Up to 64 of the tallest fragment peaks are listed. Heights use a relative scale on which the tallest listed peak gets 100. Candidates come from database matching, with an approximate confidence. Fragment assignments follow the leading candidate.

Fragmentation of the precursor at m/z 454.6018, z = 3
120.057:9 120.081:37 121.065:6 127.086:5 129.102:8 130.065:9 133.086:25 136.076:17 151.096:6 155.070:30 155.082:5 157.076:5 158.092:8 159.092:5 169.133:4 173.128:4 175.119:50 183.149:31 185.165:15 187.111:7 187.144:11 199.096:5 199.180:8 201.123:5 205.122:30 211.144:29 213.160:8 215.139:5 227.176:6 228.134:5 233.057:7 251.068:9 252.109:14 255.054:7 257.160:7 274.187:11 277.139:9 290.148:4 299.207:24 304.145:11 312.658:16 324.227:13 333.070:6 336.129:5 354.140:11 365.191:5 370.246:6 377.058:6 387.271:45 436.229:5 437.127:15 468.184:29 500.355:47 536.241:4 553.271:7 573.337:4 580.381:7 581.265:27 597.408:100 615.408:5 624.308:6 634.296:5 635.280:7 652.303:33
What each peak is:
y1+ +R 175.119
y2+ +V 274.187
y3+ +L 387.271
y4+ +L 500.355
y5+ +P 597.408
y5++ 299.207
b3+ +SEH 354.140
b4+ +N 468.184
b5+ +L 581.265
b6+ +A 652.303
y1-NH3+ 158.092
y2-NH3+ 257.160
y3-NH3+ 370.246
y5-NH3+ 580.381
b3-H2O+ 336.129
b6-H2O+ 634.296
b6-NH3+ 635.280
a5+ 553.271
a6+ 624.308
int LP-CO 183.149
int LV-CO 185.165
int LL-CO 199.180
int LP 211.144
int LV 213.160
int LL 227.176
int NL 228.134
int HN 252.109
int LPL 324.227
int HNL 365.191
int HNLA 436.229
Candidate peptides:
#1 SEHNLALPLLVR (99%)
PTMs: none
Elemental formula: C61H104N18O17
Monoisotopic mass: 1360.7827 Da
Intensity explained: 63%
Bond coverage: 9 of 11
From protein: Outer dynein arm heavy chain beta (PTSG_09910, F2UNH5)
Protein positions: 685-696
Organism: Salpingoeca rosetta

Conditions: Protein digestion was performed with trypsin.